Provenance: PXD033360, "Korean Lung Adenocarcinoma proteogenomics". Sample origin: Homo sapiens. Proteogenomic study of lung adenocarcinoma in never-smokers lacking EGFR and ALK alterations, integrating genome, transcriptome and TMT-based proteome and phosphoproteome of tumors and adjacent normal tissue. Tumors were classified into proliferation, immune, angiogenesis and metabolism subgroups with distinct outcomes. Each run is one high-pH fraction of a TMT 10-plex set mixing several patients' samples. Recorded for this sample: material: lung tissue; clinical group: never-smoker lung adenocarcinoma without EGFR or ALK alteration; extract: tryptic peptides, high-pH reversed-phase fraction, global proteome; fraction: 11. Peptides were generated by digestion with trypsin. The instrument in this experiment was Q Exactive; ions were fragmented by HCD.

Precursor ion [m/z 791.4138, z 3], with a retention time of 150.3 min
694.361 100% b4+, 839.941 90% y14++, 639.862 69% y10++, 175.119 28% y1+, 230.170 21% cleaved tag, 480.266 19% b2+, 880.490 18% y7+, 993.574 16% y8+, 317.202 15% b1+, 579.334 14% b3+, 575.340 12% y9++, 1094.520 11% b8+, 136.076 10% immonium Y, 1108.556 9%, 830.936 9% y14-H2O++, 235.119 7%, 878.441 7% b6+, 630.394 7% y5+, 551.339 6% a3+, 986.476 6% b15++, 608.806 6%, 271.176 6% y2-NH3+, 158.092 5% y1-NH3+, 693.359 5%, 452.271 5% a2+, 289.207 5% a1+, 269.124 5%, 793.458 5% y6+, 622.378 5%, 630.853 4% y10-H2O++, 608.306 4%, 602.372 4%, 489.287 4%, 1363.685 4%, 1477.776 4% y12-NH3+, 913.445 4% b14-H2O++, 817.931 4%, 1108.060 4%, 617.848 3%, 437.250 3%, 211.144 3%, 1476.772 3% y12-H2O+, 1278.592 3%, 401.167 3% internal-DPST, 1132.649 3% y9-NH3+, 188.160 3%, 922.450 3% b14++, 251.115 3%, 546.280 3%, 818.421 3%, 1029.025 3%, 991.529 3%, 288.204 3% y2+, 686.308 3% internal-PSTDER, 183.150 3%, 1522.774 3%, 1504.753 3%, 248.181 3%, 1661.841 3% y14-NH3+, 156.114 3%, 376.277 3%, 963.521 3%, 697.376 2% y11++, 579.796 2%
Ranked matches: {"[TMT6plex]-SYVDPSTDERLSYTQLLR": "very high, 99%"}
Mods: a TMT 6/10/11-plex tag on the N-terminus
Molecular formula: C101[13C]4H167N26[15N]O35
Precursor error: -1.1 ppm
Bond coverage: 16 of 17
Protein: Plectin (PLEC, Q15149)
Protein positions: 3982-3999